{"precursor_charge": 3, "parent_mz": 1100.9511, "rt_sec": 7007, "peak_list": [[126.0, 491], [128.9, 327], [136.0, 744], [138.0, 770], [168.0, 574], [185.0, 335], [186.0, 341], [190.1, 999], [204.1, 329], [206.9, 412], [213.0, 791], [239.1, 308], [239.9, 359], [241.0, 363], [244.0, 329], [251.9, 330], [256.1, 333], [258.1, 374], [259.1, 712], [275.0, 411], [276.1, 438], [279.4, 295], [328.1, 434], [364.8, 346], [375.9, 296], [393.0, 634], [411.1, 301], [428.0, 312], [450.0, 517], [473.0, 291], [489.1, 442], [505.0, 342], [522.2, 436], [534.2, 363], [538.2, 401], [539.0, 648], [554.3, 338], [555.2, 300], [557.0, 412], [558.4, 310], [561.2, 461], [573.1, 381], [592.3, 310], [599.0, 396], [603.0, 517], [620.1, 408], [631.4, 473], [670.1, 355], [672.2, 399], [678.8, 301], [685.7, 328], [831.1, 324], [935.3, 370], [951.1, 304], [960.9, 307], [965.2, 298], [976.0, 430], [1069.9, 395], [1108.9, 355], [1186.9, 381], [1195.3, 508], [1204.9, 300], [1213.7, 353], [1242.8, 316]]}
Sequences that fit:
- QQHFLAGLLLTELALALEPEAEGAFLLHKK (confidence 90%)
Formula: C154H246N38O42 | Calculated monoisotopic mass: 3299.8282 Da | Mass error: +1.0 ppm | Matched intensity: 6% | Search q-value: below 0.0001 | From protein: Dedicator of cytokinesis protein 6 (DOCK6, Q96HP0) | Taxon: Homo sapiens | Observed mass: 3299.831 Da | Order not fixed by the main ion series: Q1-L9, L10-E12, L13-P19, E20-H28
Peak annotations:
y2: 275.0
y11: 1242.8
y18²⁺: 976.0
b9²⁺: 505.0

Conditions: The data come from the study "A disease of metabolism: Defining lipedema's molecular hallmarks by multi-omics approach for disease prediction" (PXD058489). The specimen is from Homo sapiens. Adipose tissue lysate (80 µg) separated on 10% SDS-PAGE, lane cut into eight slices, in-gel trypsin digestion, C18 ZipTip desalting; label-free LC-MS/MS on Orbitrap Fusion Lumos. Proteolysis: trypsin. Measurements were performed with Orbitrap Fusion Lumos as the instrument. Fragment tolerance: 0.5 m/z.